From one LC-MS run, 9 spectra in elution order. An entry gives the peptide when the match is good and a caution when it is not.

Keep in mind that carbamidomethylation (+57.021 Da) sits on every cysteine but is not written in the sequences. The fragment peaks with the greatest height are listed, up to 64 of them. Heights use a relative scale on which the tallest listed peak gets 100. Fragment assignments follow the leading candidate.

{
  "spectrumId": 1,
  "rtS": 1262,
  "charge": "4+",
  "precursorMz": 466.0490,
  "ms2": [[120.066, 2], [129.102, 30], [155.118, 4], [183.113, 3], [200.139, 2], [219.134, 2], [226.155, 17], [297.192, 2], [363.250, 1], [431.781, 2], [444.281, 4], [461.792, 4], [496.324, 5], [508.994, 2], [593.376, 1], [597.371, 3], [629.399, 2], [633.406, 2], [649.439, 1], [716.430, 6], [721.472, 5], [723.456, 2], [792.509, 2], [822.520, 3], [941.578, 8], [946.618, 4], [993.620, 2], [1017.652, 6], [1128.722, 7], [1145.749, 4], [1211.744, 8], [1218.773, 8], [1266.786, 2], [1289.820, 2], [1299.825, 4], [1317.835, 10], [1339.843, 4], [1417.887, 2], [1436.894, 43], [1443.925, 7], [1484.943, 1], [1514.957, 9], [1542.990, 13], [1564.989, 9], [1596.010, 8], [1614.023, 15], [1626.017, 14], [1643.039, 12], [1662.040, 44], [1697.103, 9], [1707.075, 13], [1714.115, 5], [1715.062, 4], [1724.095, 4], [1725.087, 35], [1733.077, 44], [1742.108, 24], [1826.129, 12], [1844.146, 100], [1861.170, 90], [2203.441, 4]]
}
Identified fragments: 120.066 -> y(1) +T | 219.134 -> y(2) +V | 444.281 -> y(4) +PK | 629.399 -> y(6) +GK | 716.430 -> y(7) +S | 941.578 -> y(9) +PK | 1211.744 -> y(12) +AAK | 1339.843 -> y(13) +K | 1436.894 -> y(14) +P | 1564.989 -> y(15) +K | 1662.040 -> y(16) +P | 1733.077 -> y(17) +A | 200.139 -> b(2) +KA | 297.192 -> b(3) +P | 721.472 -> b(7) | 792.509 -> b(8) +A | 1017.652 -> b(10) +KP | 1145.749 -> b(11) +K | 1417.887 -> b(14) +SGK | 1514.957 -> b(15) +P | 1643.039 -> b(16) +K | 1742.108 -> b(17) +V | 597.371 -> y(12)-H2O++ | 822.520 -> y(16)-H2O++ | 1715.062 -> y(17)-H2O | 183.113 -> b(2)-NH3 | 633.406 -> b(6)-NH3 | 1128.722 -> b(11)-NH3 | 1626.017 -> b(16)-NH3 | 1724.095 -> b(17)-H2O | 1725.087 -> b(17)-NH3 | 1714.115 -> a(17) | 461.792 -> precursor-NH3++++ | 1861.170 -> precursor | 226.155 -> int(PK) | 496.324 -> int(PKAAK) | 593.376 -> int(PKPKAA)
Best hit: KAPKPKAAKPKSGKPKVT
Chance of being right: 99%
Next best: none
Formula: C85H153N25O21; Calculated monoisotopic mass: 1860.1673 Da; Explained intensity: 63%; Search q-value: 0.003; From protein: Histone H1.3 (H1-3, P16402); Stretches of unproven order: G13-K14

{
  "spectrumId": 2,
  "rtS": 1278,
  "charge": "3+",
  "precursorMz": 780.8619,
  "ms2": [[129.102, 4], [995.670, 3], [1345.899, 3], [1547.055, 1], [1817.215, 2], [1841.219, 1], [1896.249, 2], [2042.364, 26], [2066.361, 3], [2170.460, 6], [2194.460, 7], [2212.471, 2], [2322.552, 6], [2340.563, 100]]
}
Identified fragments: 995.670 -> y(9) | 1547.055 -> y(14) | 1817.215 -> y(17) +AAK | 2042.364 -> y(19) +PK | 2170.460 -> y(20) +K | 1345.899 -> b(13) | 1841.219 -> b(18) | 2066.361 -> b(20) +PK | 2194.460 -> b(21) +K | 129.102 -> y(1)-H2O | 2340.563 -> precursor
Best hit: AVKPKAAKPKVVKPKKAAPKKK
Chance of being right: 80%
Next best: KAVKPKAAKPKVVKPKKAAPKK 5%
The fragments do not clearly separate these candidates.

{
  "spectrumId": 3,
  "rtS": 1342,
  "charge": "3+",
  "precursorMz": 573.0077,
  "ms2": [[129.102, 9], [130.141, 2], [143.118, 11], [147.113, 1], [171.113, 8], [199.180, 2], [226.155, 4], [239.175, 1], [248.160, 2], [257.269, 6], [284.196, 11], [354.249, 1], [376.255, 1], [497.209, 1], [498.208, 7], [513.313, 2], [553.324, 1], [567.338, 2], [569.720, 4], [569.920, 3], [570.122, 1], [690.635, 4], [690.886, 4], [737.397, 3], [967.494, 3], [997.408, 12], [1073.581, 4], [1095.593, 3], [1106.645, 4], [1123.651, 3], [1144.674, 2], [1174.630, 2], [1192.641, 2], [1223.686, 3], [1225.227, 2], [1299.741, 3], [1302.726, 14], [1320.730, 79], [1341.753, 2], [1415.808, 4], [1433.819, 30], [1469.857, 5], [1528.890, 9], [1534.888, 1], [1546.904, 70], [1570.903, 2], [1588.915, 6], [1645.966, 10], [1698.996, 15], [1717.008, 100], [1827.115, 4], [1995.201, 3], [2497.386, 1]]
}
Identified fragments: 147.113 -> y(1) +K | 248.160 -> y(2) +T | 376.255 -> y(3) +K | 513.313 -> y(4) +H | 737.397 -> y(6) +SH | 967.494 -> y(8) +TE | 1095.593 -> y(9) +K | 1223.686 -> y(10) +K | 1320.730 -> y(11) +P | 1433.819 -> y(12) +L | 1546.904 -> y(13) +L | 1645.966 -> y(14) +V | 171.113 -> b(2) +AV | 284.196 -> b(3) +L | 1341.753 -> b(12) | 1469.857 -> b(13) +K | 1570.903 -> b(14) +T | 129.102 -> y(1)-H2O | 1302.726 -> y(11)-H2O | 1415.808 -> y(12)-H2O | 1528.890 -> y(13)-H2O | 143.118 -> a(2) | 567.338 -> precursor-NH3+++ | 1717.008 -> precursor | 226.155 -> int(PK) | 354.249 -> int(PKK)
Best hit: AVLLPKKTESHHKTK
Chance of being right: 99%
Next best: none
Formula: C77H133N23O21; Calculated monoisotopic mass: 1716.0046 Da; Explained intensity: 79%; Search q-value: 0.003; From protein: Histone H2A type 1-J (H2AC14, Q99878); Stretches of unproven order: T8-E9, S10-H11

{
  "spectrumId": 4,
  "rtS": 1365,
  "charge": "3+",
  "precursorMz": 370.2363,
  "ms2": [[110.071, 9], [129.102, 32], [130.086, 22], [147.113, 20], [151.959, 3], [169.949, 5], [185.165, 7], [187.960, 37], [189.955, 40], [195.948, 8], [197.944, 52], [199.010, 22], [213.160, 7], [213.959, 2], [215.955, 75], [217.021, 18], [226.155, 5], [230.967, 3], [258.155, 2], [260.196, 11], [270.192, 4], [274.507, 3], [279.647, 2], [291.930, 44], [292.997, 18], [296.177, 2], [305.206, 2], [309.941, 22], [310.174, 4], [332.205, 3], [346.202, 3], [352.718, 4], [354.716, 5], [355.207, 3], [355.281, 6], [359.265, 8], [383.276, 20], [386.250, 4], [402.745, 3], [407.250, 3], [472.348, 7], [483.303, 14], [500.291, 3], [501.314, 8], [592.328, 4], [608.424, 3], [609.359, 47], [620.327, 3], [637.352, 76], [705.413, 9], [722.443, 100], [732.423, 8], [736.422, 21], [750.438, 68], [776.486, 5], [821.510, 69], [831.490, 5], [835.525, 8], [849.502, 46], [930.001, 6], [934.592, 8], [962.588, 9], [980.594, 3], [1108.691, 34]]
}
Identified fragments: 147.113 -> y(1) +K | 260.196 -> y(2) +I | 359.265 -> y(3) +V | 472.348 -> y(4) +I | 305.206 -> y(5)++ +H | 500.291 -> b(5) | 637.352 -> b(6) +H | 750.438 -> b(7) +I | 849.502 -> b(8) +V | 962.588 -> b(9) +I | 129.102 -> y(1)-H2O | 130.086 -> y(1)-NH3 | 620.327 -> b(6)-NH3 | 310.174 -> b(6)-H2O++ | 732.423 -> b(7)-H2O | 831.490 -> b(8)-H2O | 609.359 -> a(6) | 722.443 -> a(7) | 821.510 -> a(8) | 934.592 -> a(9) | 1108.691 -> precursor | 386.250 -> int(TRK) | 110.071 -> immonium H
Best hit: GTRKGHIVIK
Chance of being right: 99%
Next best: none
Formula: C49H89N17O12; Calculated monoisotopic mass: 1107.6877 Da; Explained intensity: 54%; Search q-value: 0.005; Stretches of unproven order: G1-G5

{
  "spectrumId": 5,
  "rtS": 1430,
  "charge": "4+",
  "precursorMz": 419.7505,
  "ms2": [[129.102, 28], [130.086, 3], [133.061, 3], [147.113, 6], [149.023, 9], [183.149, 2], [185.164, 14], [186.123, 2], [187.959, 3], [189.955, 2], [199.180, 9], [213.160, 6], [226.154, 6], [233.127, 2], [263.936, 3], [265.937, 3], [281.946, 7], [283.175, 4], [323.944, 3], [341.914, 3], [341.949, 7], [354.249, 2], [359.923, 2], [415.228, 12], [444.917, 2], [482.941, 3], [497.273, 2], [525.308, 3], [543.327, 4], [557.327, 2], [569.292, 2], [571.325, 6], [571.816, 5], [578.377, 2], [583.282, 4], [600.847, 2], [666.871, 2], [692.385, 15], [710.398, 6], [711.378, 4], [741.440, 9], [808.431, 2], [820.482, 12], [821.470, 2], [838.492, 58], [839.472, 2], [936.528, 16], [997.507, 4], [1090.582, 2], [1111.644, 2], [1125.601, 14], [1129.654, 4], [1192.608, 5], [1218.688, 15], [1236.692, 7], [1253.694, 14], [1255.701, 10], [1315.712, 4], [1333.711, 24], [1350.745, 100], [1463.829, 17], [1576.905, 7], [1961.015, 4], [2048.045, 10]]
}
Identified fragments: 133.061 -> y(1) +N | 415.228 -> y(4) +PGK | 543.327 -> y(5) +K | 997.507 -> y(9) | 1125.601 -> y(10) +K | 1253.694 -> y(11) +K | 1350.745 -> y(12) +P | 1463.829 -> y(13) +L | 1576.905 -> y(14) +L | 213.160 -> b(2) +VL | 1333.711 -> y(12)-NH3 | 666.871 -> y(12)-H2O++ | 185.164 -> a(2) | 838.492 -> precursor++ | 186.123 -> int(GK) | 226.154 -> int(PK) | 283.175 -> int(KPG) | 354.249 -> int(PKK)
Best hit: VLLPKKTESHKPGKN
Chance of being right: 99%
Next best: none
Formula: C75H130N22O21; Calculated monoisotopic mass: 1674.9781 Da; Explained intensity: 54%; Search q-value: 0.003; From protein: Histone H2A type 2-B (H2AC21, Q8IUE6); Stretches of unproven order: T7-H10, P12-K14

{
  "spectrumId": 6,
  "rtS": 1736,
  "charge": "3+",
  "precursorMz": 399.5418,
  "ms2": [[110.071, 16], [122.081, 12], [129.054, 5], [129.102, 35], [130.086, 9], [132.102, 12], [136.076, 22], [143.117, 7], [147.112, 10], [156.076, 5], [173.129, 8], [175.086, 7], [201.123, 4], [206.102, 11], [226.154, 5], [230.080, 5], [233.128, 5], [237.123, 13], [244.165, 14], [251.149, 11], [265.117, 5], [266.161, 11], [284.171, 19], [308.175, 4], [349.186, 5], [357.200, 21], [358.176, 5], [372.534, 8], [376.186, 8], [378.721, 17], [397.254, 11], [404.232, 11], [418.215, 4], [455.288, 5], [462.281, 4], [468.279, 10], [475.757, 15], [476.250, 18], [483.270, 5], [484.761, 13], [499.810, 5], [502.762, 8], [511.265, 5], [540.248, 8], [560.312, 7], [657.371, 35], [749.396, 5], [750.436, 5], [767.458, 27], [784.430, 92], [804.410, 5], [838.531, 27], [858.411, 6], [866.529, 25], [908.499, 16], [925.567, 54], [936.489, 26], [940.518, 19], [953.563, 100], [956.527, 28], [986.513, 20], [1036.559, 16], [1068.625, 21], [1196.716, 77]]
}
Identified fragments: 147.112 -> y(1) +K | 284.171 -> y(2) +H | 397.254 -> y(3) +L | 560.312 -> y(4) +Y | 657.371 -> y(5) +P | 804.410 -> y(6) +M[+15.9949] | 540.248 -> b(4) | 129.102 -> y(1)-H2O | 130.086 -> y(1)-NH3 | 266.161 -> y(2)-H2O | 376.186 -> b(3)-NH3 | 476.250 -> b(4)-CH4SO | 986.513 -> b(8)-CH4SO | 110.071 -> immonium H | 136.076 -> immonium Y
Best hit: KTYM[+15.9949]PYLHK
Chance of being right: 90%
Next best: none
Formula: C56H85N13O14S; Calculated monoisotopic mass: 1195.6060 Da; Explained intensity: 22%; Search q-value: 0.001; From protein: Beta-galactosidase-1-like protein 3 (GLB1L3, Q8NCI6); Stretches of unproven order: K1-Y3

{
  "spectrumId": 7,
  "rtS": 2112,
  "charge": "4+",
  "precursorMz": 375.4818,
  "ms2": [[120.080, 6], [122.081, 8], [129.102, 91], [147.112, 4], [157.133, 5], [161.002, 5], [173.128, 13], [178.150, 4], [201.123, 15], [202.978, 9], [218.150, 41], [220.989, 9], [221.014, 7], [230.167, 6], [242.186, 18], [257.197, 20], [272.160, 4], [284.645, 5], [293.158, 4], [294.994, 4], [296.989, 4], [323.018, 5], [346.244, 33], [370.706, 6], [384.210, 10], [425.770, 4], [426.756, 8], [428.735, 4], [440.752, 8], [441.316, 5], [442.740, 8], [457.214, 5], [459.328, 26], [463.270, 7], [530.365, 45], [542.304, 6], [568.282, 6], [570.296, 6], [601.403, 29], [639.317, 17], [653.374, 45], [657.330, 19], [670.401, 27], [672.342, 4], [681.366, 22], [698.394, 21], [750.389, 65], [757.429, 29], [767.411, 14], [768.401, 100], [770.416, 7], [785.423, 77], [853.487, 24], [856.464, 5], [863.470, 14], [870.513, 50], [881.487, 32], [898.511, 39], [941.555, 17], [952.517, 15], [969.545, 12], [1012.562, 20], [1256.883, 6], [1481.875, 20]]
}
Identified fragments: 218.150 -> y(2) +KA | 346.244 -> y(3) +K | 459.328 -> y(4) +L | 230.167 -> y(4)++ | 530.365 -> y(5) +A | 601.403 -> y(6) +A | 293.158 -> b(5)++ | 698.394 -> b(6) +L | 785.423 -> b(7) +S | 898.511 -> b(8) +L | 969.545 -> b(9) +A | 201.123 -> y(2)-NH3 | 441.316 -> y(4)-H2O | 568.282 -> b(5)-NH3 | 284.645 -> b(5)-NH3++ | 681.366 -> b(6)-NH3 | 767.411 -> b(7)-H2O | 768.401 -> b(7)-NH3 | 384.210 -> b(7)-H2O++ | 881.487 -> b(8)-NH3 | 440.752 -> b(8)-H2O++ | 952.517 -> b(9)-NH3 | 670.401 -> a(6) | 757.429 -> a(7) | 870.513 -> a(8) | 941.555 -> a(9) | 242.186 -> int(LK) | 257.197 -> int(KK) | 272.160 -> int(SLA) | 457.214 -> int(ERNG)
Best hit: KERNGLSLAALKKA
Chance of being right: 99%
Next best: none
Formula: C65H119N21O19; Calculated monoisotopic mass: 1497.8991 Da; Explained intensity: 61%; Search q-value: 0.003; From protein: Histone H1.5 (H1-5, P16401); Stretches of unproven order: K1-G5, K13-A14

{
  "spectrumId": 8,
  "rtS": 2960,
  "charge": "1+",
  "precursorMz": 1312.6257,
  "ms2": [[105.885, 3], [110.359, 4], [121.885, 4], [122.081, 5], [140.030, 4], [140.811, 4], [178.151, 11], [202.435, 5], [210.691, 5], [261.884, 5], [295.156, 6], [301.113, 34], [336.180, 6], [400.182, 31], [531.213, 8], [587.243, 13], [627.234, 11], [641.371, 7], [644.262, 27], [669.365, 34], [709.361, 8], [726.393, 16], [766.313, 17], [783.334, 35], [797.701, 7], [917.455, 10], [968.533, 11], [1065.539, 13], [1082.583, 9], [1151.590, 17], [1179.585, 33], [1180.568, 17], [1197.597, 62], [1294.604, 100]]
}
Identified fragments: 587.243 -> y(6) | 644.262 -> y(7) +G | 301.113 -> b(4) | 400.182 -> b(5) +V | 669.365 -> b(7) +IR | 726.393 -> b(8) +G | 1065.539 -> b(12) | 1179.585 -> b(13) +N | 627.234 -> y(7)-NH3 | 783.334 -> y(8)-NH3 | 709.361 -> b(8)-NH3 | 641.371 -> a(7) | 1151.590 -> a(13) | 1294.604 -> precursor-H2O
Best hit: [+42.0106]-SGGGVIRGPAGNND
Chance of being right: 90%
Next best: none
Formula: C52H85N19O21; Calculated monoisotopic mass: 1311.6167 Da; Explained intensity: 65%; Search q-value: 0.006; From protein: Serine/arginine-rich splicing factor 1 (SRSF1, Q07955); Stretches of unproven order: S1-G4, I6-R7, P9-N12

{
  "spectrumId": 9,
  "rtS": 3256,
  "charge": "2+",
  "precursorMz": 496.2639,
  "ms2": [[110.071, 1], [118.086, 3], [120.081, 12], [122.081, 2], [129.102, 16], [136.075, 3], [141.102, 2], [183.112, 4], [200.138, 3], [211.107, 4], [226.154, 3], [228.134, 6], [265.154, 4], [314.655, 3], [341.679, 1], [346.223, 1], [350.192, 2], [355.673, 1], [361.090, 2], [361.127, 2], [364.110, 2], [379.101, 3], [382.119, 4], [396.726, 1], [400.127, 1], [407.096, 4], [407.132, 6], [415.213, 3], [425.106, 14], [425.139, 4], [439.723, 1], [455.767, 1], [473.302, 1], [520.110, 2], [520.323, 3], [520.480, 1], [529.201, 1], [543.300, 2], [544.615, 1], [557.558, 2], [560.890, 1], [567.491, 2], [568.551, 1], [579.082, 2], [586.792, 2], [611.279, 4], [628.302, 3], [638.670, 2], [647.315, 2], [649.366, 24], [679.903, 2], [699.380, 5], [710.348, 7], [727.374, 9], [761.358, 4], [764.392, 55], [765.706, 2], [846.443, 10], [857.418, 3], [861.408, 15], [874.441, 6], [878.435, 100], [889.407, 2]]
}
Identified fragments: 118.086 -> y(1) +V | 265.154 -> y(2) +F | 520.323 -> y(4) +RV | 649.366 -> y(5) +E | 764.392 -> y(6) +D | 878.435 -> y(7) +N | 439.723 -> y(7)++ | 228.134 -> b(2) +IN | 628.302 -> b(5) +DER | 314.655 -> b(5)++ | 727.374 -> b(6) +V | 874.441 -> b(7) +F | 861.408 -> y(7)-NH3 | 211.107 -> b(2)-NH3 | 611.279 -> b(5)-NH3 | 710.348 -> b(6)-NH3 | 355.673 -> b(6)-NH3++ | 857.418 -> b(7)-NH3 | 200.138 -> a(2) | 699.380 -> a(6) | 846.443 -> a(7) | 120.081 -> immonium F
Best hit: INDERVFV
Chance of being right: 99%
Next best: none
Formula: C44H70N12O14; Calculated monoisotopic mass: 990.5134 Da; Explained intensity: 71%; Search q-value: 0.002; From protein: Dolichyl-diphosphooligosaccharide--protein glycosyltransferase subunit STT3B (STT3B, Q8TCJ2); Stretches of unproven order: none

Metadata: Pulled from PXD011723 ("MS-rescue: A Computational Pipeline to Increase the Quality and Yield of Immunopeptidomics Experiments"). The origin of the sample is Homo sapiens. The sample: strain: Jurkat; material: cells; health: T-cell acute lymphoblastic leukemia; treatment: lysis with sodium deoxycholate; dose: 0.25% (w/v); extract: HLA class I immunoprecipitation (W6/32); fraction: pooled odd fractions. Enzyme field: none; sample not digested. Analysis was carried out on Orbitrap Fusion Lumos.